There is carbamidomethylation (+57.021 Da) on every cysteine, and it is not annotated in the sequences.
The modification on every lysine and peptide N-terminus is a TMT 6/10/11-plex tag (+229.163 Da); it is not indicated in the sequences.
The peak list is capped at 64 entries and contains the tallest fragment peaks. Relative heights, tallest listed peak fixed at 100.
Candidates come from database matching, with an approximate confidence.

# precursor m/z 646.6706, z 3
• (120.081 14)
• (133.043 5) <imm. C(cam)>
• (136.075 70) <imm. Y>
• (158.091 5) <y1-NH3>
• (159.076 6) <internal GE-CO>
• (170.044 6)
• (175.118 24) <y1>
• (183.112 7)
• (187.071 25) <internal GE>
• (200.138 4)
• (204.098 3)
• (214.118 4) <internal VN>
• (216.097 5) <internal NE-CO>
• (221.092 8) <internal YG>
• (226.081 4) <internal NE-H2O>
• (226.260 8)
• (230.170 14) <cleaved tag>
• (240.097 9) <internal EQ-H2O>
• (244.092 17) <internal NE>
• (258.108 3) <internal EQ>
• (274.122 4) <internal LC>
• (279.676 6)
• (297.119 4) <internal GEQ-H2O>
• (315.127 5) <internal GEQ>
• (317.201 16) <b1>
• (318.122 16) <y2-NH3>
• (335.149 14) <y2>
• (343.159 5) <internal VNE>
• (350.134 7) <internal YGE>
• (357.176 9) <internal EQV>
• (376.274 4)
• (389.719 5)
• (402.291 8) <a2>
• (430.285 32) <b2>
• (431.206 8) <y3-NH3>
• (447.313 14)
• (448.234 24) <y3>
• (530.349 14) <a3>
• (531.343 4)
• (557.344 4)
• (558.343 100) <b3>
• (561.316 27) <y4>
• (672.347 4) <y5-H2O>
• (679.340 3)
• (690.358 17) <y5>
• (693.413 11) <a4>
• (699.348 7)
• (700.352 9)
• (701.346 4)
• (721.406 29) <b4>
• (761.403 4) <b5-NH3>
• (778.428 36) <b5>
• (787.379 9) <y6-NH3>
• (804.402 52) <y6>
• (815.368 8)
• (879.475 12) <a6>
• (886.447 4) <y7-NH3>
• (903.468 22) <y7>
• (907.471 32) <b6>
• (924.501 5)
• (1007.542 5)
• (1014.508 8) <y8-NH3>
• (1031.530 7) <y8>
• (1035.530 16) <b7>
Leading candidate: SLQYGEQVNEILCR
Probability correct: 0.99
Modified residues: only the fixed ones
Molecular formula: C80[13C]4H137N22[15N]O27S
Backbone bonds with an ion: 13 of 13
Source protein: DnaJ homolog subfamily C member 13 (DNAJC13, O75165)
Protein positions: 2169-2182
Taxon: Homo sapiens
Precursor neutral mass: 1936.990 Da
Order not shown by the fragments: none

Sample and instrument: The sample analysed here came from Homo sapiens. The proteins underwent trypsin digestion. Instrument: Orbitrap Fusion, HCD.